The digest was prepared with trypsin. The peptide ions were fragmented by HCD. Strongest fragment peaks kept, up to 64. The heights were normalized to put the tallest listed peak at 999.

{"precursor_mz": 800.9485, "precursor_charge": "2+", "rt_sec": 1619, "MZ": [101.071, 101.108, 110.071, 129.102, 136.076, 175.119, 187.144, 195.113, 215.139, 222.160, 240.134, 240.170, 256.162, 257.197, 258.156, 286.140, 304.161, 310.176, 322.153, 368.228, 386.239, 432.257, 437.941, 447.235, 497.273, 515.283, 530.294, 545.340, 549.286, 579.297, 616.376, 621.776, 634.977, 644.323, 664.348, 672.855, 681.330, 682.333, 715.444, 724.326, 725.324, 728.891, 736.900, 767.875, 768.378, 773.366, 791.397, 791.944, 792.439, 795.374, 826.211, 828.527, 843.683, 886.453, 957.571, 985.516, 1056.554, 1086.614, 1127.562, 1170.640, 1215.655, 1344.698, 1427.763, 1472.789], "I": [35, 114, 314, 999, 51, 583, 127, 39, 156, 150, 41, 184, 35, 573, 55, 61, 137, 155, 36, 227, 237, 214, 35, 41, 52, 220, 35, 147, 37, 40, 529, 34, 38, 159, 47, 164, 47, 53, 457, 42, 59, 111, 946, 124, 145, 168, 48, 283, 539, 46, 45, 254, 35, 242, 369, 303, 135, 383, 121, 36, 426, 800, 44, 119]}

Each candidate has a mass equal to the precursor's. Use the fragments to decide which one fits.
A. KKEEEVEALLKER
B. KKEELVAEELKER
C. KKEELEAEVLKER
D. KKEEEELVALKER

D, KKEEEELVALKER.

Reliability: 0.99
What each peak is: y12++ = 736.900, y11 = 1344.698, y1 = 175.119, b2 = 257.197, precursor-NH3++ = 792.439, y5 = 616.376, y6 = 715.444, y10 = 1215.655, y9 = 1086.614, y8 = 957.571, b8 = 985.516, precursor-H2O++ = 791.944, y7 = 828.527, b7 = 886.453, b3 = 386.239, b3-H2O = 368.228, b4 = 515.283, y3 = 432.257, b2-NH3 = 240.170, b6 = 773.366, y11++ = 672.855, b5 = 644.323, y4 = 545.340, y2 = 304.161, b9 = 1056.554, y12 = 1472.789, a1 = 101.108, b4-H2O = 497.273